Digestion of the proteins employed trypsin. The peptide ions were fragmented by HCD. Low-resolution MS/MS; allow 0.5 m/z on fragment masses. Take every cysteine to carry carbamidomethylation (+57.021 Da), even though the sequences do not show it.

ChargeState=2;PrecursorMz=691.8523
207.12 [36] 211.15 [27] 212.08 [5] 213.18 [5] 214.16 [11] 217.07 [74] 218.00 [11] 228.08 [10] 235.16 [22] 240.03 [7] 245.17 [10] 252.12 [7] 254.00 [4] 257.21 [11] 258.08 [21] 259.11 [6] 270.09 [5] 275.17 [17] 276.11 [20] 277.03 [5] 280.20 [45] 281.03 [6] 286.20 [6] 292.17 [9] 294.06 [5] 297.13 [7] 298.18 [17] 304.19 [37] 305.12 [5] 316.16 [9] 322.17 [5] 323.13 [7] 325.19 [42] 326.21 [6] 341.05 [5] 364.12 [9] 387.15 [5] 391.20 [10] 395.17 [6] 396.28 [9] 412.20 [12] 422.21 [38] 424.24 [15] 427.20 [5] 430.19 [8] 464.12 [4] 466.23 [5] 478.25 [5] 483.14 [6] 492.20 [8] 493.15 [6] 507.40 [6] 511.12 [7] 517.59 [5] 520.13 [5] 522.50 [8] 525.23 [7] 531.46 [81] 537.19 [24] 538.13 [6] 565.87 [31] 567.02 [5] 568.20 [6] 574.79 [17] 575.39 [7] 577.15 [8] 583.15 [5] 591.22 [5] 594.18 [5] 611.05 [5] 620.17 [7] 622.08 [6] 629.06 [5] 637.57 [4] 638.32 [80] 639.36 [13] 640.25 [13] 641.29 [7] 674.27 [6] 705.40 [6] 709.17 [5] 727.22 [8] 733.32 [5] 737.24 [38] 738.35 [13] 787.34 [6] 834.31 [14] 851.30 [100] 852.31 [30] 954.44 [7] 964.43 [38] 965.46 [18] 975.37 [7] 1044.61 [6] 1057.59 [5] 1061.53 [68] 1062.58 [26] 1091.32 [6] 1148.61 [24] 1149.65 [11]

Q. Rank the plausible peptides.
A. FSSPLNVTDFQK
Reliability: almost certain
Alternative assignments: none found

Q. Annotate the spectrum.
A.
275.17 y2 +QK
422.21 y3 +F
537.19 y4 +D
638.32 y5 +T
737.24 y6 +V
851.30 y7 +N
964.43 y8 +L
1061.53 y9 +P
531.46 y9^2+
1148.61 y10 +S
574.79 y10^2+
235.16 b2 +FS
322.17 b3 +S
257.21 y2-18
258.08 y2-17
1044.61 y9-17
217.07 b2-18
304.19 b3-18
207.12 a2
294.06 a3
391.20 a4
538.13 y4 isotope
639.36 y5 isotope
738.35 y6 isotope
852.31 y7 isotope
965.46 y8 isotope
1062.58 y9 isotope
1149.65 y10 isotope

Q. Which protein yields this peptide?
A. Histidinol dehydrogenase (hisD, O34651), residues 372 to 383.

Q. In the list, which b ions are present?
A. b2 and b3.

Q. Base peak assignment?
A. m/z 851.30 is y7: the last 7 residues (NVTDFQK), charge 1+.

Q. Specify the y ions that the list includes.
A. y2, y3, y4, y5, y6, y7, y8, y9 and y10.